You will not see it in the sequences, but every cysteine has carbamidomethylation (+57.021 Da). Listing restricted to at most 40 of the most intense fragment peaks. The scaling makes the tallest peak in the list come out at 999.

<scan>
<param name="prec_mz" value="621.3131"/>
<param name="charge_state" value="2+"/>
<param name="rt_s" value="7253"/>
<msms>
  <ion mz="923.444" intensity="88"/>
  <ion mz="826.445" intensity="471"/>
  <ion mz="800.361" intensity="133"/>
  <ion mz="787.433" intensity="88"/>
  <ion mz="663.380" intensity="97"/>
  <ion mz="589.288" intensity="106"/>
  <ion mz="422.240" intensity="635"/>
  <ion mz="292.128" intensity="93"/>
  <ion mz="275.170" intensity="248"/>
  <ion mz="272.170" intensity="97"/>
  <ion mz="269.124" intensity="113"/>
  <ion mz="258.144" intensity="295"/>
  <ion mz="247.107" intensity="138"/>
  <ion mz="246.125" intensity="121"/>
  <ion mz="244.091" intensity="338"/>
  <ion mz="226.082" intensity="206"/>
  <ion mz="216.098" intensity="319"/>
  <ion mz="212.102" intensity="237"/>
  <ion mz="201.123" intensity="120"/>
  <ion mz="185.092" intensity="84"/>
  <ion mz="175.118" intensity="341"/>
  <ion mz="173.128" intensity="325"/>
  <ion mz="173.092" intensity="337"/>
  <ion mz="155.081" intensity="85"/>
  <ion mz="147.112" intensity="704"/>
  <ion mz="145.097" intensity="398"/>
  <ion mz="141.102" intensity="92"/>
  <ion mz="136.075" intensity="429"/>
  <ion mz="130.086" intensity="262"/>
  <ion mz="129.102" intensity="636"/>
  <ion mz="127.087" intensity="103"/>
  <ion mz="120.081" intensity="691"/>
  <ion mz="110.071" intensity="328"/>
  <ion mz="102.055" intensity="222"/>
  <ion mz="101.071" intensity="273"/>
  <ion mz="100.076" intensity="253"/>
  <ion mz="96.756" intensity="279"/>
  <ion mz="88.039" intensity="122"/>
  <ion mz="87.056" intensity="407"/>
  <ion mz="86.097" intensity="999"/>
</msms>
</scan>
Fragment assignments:
147.112 y1
275.170 y2
422.240 y3
663.380 y5
826.445 y6
173.092 b2
129.102 y1-H2O
130.086 y1-NH3
258.144 y2-NH3
155.081 b2-H2O
269.124 b3-H2O
145.097 a2
216.098 int. TN
226.082 int. NE-H2O
244.091 int. NE
292.128 int. YQ
86.097 L/I immonium
87.056 N immonium
101.071 Q immonium
102.055 E immonium
120.081 F immonium
136.075 Y immonium
Assignment: ATNEYQIFQK, firm, 99%
Mods: none
Molecular formula: C56H84N14O18
Calculated monoisotopic mass: 1240.6088 Da
Error: +2.3 ppm
Bond coverage: 6 of 9
Source protein: 3-phosphoinositide-dependent protein kinase 1 (TRIADDRAFT_31577, B3S9G1)
Observed mass: 1240.612 Da
Residues the ladder does not order: A1-T2, N3-E4, Q6-I7

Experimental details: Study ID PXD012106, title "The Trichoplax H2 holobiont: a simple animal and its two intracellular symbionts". The sample was obtained from Trichoplax sp. H2. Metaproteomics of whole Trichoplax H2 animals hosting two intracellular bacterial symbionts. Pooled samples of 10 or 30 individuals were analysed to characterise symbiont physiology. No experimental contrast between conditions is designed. The sample: material: whole animals. Proteins were digested with trypsin. Instrument: Q Exactive; fragmentation: HCD.